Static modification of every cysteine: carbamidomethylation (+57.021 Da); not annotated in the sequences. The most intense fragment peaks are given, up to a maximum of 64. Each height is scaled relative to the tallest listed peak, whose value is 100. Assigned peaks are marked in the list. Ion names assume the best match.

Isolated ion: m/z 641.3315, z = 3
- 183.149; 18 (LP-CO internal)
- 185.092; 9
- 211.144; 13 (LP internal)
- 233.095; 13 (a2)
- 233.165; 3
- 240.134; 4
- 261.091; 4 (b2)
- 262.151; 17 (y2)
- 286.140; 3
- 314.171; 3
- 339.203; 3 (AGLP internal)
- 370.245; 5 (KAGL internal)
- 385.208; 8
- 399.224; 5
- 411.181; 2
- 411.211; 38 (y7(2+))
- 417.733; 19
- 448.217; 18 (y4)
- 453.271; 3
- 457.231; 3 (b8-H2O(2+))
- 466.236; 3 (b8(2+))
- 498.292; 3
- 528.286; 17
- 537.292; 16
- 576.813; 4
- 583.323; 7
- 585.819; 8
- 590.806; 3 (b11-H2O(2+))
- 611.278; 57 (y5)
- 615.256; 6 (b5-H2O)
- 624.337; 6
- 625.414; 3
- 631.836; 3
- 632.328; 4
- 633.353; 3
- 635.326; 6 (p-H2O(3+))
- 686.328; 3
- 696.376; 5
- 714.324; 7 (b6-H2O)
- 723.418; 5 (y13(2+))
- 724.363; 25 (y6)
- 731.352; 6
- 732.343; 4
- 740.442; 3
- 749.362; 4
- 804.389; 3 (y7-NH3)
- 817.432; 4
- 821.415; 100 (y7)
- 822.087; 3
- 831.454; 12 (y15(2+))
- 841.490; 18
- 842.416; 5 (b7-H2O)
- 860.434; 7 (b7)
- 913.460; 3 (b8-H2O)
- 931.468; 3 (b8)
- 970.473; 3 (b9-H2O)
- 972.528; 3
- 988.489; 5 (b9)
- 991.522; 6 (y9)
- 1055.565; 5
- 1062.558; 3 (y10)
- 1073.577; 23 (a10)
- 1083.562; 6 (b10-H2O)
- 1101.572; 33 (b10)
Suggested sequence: EMTDRVKAGLPLYGESR - almost certain
Error: -0.0 ppm
Source protein: NADH-ubiquinone oxidoreductase-like protein (CTHT_0011100, G0S0S8)
Location: 114-130
Taxon: Chaetomium thermophilum
Precursor neutral mass: 1920.973 Da
Order taken from the database: E1-M2, T3-D4, R5-K7, G14-E15, S16-R17

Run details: Sampled organism(s): Thermochaetoides thermophila. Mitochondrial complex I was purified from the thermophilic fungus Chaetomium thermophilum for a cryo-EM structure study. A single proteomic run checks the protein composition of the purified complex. Enzyme: trypsin. Spectra were recorded on Orbitrap Fusion Lumos using HCD fragmentation.